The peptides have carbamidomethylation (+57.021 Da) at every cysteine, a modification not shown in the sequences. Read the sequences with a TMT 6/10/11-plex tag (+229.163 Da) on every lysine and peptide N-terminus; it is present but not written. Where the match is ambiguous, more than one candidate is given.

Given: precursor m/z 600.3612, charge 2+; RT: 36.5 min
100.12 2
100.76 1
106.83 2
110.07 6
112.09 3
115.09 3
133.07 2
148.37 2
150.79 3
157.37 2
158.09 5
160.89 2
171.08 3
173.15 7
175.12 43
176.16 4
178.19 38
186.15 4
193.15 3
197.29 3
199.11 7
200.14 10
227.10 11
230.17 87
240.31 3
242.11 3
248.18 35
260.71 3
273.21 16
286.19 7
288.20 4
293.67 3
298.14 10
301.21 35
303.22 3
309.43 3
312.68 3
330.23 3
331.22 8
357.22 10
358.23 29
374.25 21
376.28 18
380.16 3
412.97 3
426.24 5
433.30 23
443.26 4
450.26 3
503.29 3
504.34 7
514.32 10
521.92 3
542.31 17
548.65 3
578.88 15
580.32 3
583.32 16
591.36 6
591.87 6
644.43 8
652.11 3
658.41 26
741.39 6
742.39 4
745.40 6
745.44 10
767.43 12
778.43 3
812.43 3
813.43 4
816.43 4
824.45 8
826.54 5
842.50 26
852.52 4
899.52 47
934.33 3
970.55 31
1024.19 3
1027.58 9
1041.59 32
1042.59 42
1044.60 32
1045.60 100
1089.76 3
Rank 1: AGPSGPAGK
Estimated probability: 0.99
Modified residues: only the fixed ones
Elemental formula: C47[13C]8H92N12[15N]2O15
Precursor error: +0.2 ppm
Explained intensity: 37%
Bonds covered: 7 of 8
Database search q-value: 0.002
Protein: Collagen alpha-2(I) chain (COL1A2, P08123)
Position in protein: 1056-1064
Species: Homo sapiens
Order not fixed by the main ion series: G5-P6
Ion assignments: 230.17 -> cleaved tag; 899.52 -> y8; 301.21 -> b1; 358.23 -> b2; 658.41 -> y5; 842.50 -> y7; 433.30 -> y2; 376.28 -> y1; 542.31 -> b4; 273.21 -> a1; 767.43 -> b7; 745.44 -> y6; 514.32 -> a4; 824.45 -> b8; 504.34 -> y3; 591.36 -> p-H2O^2; 330.23 -> a2; 450.26 -> y8^2; 242.11 -> int. GPS

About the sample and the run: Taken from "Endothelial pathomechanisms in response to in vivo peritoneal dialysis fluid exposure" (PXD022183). The sample was taken from Homo sapiens. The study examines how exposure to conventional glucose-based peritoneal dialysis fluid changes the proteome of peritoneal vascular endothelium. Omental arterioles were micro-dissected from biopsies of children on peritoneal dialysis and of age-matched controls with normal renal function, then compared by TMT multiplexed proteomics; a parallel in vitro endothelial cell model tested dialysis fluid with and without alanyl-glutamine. The peptides result from digestion with trypsin. The mass spectrometer used was Q Exactive, with HCD as the fragmentation method.